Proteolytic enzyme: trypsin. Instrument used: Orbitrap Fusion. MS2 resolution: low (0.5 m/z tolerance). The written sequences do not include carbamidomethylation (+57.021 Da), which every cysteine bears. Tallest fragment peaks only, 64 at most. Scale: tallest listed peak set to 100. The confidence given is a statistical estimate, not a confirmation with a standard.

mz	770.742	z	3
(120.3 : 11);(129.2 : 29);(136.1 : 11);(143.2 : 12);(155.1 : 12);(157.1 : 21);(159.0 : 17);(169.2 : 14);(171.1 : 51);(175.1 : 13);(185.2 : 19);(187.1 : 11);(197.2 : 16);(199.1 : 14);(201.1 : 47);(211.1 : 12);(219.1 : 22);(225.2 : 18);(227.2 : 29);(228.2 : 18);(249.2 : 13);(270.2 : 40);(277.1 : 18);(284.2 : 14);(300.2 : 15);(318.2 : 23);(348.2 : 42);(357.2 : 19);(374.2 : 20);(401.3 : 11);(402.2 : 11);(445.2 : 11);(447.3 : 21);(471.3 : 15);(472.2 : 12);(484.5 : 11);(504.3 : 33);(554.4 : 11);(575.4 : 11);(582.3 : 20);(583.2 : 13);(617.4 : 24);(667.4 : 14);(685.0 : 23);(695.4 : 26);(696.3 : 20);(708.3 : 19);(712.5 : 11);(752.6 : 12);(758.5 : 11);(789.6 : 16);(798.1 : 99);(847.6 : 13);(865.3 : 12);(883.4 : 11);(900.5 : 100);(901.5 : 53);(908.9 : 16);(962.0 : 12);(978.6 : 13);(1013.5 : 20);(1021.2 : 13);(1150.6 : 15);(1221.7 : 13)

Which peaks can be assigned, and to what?
318.2 [y3 +GNK]; 447.3 [y4 +E]; 504.3 [y5 +G]; 900.5 [y9]; 1013.5 [y10 +L]; 1150.6 [y11 +H]; 1221.7 [y12 +A]; 685.0 [y13++ +F]; 1021.2 [y19++]; 171.1 [b2 +IG]; 270.2 [b3 +V]; 129.2 [y1-H2O]; 300.2 [y3-H2O]; 143.2 [a2]; 617.4 [y6 or b6]; 798.1 [y15++ or b15++]; 847.6 [y16++ or b16++]; 120.3 [F immonium]; 901.5 [y9 iso1]

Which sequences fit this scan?
IGVAEFVPEFAHLPSVLGEGNK
Estimated probability: 0.99

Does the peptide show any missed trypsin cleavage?
None were missed.